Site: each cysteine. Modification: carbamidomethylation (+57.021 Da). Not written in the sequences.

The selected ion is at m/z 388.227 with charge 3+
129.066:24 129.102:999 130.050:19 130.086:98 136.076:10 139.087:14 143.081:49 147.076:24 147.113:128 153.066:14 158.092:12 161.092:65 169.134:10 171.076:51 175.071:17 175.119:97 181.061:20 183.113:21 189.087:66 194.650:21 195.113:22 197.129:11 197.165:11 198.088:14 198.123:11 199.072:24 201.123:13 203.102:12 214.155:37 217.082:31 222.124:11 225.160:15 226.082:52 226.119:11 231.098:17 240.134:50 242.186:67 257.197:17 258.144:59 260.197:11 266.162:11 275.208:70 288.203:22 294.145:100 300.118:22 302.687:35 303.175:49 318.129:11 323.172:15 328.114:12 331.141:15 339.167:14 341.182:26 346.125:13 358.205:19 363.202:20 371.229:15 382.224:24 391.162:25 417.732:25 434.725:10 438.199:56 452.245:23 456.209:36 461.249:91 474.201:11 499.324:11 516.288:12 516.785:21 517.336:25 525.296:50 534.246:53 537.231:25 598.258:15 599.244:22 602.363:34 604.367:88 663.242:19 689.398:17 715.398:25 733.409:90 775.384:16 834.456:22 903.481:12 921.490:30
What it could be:
* LKSTESELKK [0.99]
Formula: C50H91N13O18 | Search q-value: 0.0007 | Protein match: DNA repair protein RAD50 (RAD50, Q92878) | Protein's organism: Homo sapiens | Measured neutral mass: 1161.659 Da
Fragment assignments:
| m/z | ion |
|---|---|
| 129.102 | y1-H2O+ |
| 130.086 | y1-NH3+ |
| 147.113 | y1+ |
| 194.650 | y3++ |
| 225.160 | b2-NH3+ |
| 242.186 | b2+ |
| 257.197 | y2-H2O+ |
| 275.208 | y2+ |
| 300.118 | int(STE-H2O) |
| 302.687 | y5++ |
| 318.129 | int(STE) |
| 328.114 | int(ESE-H2O) |
| 346.125 | int(ESE) |
| 358.205 | y6-H2O++ |
| 371.229 | int(ELK) |
| 382.224 | precursor-H2O+++ |
| 417.732 | y7++ |
| 452.245 | y8-H2O++ |
| 461.249 | y8++ |
| 499.324 | y4-H2O+ |
| 516.288 | y9-H2O++ |
| 516.785 | y9-NH3++ |
| 517.336 | y4+ |
| 525.296 | y9++ |
| 604.367 | y5+ |
| 715.398 | y6-H2O+ |
| 733.409 | y6+ |
| 775.384 | b7+ |
| 834.456 | y7+ |
| 903.481 | y8-H2O+ |
| 921.490 | y8+ |

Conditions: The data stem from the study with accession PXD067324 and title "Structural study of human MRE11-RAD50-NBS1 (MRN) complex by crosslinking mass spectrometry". In terms of species, the sample is from Homo sapiens. Experimental condition: material: purified recombinant MRN complex with ATM and DNA; strain: Expi293F (expression host); treatment: BS3 crosslinking with 80 bp dsDNA, ATP and ATM; extract: in-gel trypsin digest. The digestion used trypsin. Mass spectrometer used: Orbitrap Exploris 480. Charge deconvolution was applied to those fragments whose charge was readable.